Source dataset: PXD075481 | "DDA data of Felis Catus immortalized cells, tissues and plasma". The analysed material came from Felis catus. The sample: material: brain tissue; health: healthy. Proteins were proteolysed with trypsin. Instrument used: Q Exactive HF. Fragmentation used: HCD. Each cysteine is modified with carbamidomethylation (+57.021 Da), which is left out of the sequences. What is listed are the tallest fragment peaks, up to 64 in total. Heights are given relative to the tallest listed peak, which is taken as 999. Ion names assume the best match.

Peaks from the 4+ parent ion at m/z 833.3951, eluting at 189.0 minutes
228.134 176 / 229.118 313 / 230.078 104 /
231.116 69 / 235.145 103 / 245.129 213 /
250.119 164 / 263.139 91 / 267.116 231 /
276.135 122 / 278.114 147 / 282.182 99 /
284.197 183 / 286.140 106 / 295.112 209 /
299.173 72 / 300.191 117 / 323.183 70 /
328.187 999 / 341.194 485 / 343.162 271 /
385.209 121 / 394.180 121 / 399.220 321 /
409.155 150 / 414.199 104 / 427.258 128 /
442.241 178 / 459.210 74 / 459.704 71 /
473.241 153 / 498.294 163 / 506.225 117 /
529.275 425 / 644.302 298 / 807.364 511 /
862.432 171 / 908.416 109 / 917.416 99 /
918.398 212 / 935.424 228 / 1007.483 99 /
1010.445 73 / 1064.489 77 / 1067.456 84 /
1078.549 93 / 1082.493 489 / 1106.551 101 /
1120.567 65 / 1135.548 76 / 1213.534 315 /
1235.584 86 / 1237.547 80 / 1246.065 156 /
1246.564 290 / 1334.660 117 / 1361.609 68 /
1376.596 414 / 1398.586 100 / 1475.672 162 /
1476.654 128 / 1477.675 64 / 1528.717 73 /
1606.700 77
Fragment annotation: [(328.187, "b3"), (807.364, "y7"), (1082.493, "y9"), (341.194, "y3"), (529.275, "y5"), (1376.596, "y11"), (1213.534, "y10"), (229.118, "internal-DI"), (644.302, "y6"), (1246.564, "y20^2 13C"), (343.162, "internal-IND"), (267.116, "internal-YM-CO"), (935.424, "y8"), (245.129, "internal-PF"), (918.398, "y8-NH3"), (295.112, "internal-YM"), (284.197, "internal-IVA"), (442.241, "y4"), (228.134, "internal-IN"), (250.119, "internal-NY-CO"), (498.294, "b5"), (1475.672, "y12"), (1246.065, "y20^2"), (473.241, "internal-DPFI"), (409.155, "internal-NYM"), (278.114, "internal-NY"), (427.258, "b4"), (276.135, "internal-FQ"), (394.180, "internal-YMV"), (1334.660, "b12"), (300.191, "a3"), (230.078, "internal-ND"), (414.199, "internal-AIND"), (235.145, "internal-VY-CO"), (917.416, "y8-H2O"), (263.139, "internal-VY"), (1067.456, "y17^2"), (1237.547, "y20-NH3^2"), (1064.489, "y9-H2O"), (1606.700, "y13"), (459.210, "y8-H2O^2"), (299.173, "internal-AIN"), (459.704, "y8-NH3^2"), (323.183, "y3-H2O"), (231.116, "internal-MV")]
Top hit: VDIVAINDPFIDLNYMVYMFQYDSTHGK plus a sodium ion in place of a proton (+21.982 Da), site not determined
Est. probability: 0.90
Other possibilities: -